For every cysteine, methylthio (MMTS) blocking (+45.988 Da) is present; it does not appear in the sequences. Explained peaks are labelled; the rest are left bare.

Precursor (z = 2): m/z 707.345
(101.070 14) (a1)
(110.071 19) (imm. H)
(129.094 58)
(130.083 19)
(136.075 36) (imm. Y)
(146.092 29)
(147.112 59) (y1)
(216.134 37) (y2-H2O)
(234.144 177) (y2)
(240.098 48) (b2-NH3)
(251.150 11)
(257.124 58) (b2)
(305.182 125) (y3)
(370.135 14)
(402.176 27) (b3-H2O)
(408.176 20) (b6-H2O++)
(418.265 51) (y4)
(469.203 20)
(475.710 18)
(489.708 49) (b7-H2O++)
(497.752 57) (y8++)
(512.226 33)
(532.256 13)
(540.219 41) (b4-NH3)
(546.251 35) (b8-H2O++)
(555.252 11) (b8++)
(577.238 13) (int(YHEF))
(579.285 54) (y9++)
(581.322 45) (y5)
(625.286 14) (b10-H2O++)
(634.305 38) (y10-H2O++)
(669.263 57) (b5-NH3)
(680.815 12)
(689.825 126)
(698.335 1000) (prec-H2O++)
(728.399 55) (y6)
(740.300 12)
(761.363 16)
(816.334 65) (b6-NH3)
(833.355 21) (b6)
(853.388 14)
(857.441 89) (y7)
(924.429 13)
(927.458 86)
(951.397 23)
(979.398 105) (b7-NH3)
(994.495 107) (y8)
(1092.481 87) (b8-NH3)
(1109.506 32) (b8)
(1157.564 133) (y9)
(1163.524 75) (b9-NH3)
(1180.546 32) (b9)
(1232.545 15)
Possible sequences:
#1 QQYHEFYLASK (prob. 99%)
Formula: C66H92N16O19
Calculated mass: 1412.6725 Da
Cleavages seen: 9 of 10
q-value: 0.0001

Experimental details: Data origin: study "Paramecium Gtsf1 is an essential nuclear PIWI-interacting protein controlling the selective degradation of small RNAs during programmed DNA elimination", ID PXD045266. Organism: Paramecium triaurelia. Experimental condition: strain: 51; material: whole cells; time: about 1.5 h before onset of autogamy; extract: anti-FLAG immunoprecipitation. The proteins were cleaved with trypsin. Instrument used: LTQ Orbitrap Elite.